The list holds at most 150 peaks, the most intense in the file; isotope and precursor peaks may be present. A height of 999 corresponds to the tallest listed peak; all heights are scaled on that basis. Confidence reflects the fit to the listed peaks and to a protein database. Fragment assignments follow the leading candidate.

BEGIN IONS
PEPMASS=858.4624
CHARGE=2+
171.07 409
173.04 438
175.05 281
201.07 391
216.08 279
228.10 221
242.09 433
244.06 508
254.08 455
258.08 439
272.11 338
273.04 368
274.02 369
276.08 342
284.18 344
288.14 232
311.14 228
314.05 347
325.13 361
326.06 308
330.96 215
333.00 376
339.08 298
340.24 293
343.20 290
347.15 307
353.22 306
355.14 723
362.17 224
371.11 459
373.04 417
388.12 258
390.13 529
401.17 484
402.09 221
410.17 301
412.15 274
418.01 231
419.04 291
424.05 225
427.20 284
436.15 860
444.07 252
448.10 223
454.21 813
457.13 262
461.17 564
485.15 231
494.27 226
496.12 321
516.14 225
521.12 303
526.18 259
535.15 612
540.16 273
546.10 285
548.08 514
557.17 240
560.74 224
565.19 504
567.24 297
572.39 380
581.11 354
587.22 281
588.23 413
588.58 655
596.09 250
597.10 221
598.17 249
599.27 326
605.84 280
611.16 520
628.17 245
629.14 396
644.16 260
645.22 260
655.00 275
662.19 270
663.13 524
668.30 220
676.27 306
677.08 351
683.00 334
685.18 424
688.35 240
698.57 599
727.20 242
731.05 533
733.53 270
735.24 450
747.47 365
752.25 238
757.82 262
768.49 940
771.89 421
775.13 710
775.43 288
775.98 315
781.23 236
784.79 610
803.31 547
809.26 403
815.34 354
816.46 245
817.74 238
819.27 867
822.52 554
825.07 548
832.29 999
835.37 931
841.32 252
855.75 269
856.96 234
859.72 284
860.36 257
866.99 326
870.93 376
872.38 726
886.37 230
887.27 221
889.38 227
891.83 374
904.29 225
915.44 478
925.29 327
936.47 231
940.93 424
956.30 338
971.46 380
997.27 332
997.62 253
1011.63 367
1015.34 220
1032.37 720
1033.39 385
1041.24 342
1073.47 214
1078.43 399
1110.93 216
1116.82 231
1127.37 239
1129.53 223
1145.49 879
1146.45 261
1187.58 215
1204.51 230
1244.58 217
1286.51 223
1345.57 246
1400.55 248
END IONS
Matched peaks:
| m/z | ion |
|---|---|
| 276.08 | y2 +EK |
| 390.13 | y3 +N |
| 461.17 | y4 +A |
| 548.08 | y5 +S |
| 662.19 | y6 +N |
| 775.43 | y7 +I |
| 904.29 | y8 +E |
| 1032.37 | y9 +Q |
| 1145.49 | y10 +I |
| 1244.58 | y11 +V |
| 1345.57 | y12 +T |
| 171.07 | b2 +VA |
| 272.11 | b3 +T |
| 371.11 | b4 +V |
| 886.37 | y8-H2O |
| 1015.34 | y9-NH3 |
| 254.08 | b3-H2O |
| 454.21 | b5-H2O |
| 244.06 | a3 |
| 343.20 | a4 |
| 1033.39 | y9 M+1 |
| 1146.45 | y10 M+1 |
Possible sequences:
  VATVTVIQEINSANEK (confidence 0.99)
PTMs: none
Calculated mass: 1714.9101 Da
Error: +0.1 ppm
Backbone bonds with an ion: 13 of 15
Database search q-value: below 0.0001
From protein: SMP-30/Gluconolaconase/LRE-like region (Tery_1771, Q114P3)
Location: 4-19
Measured neutral mass: 1714.910 Da
Order not shown by the fragments: V1-A2, E15-K16

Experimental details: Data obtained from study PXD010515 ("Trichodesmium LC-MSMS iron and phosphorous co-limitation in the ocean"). Biological source: Trichodesmium erythraeum IMS101. Experimental condition: strain: IMS101. Protease: trypsin. MS/MS acquired on Orbitrap Fusion. Expect fragment mass errors of up to 0.5 m/z.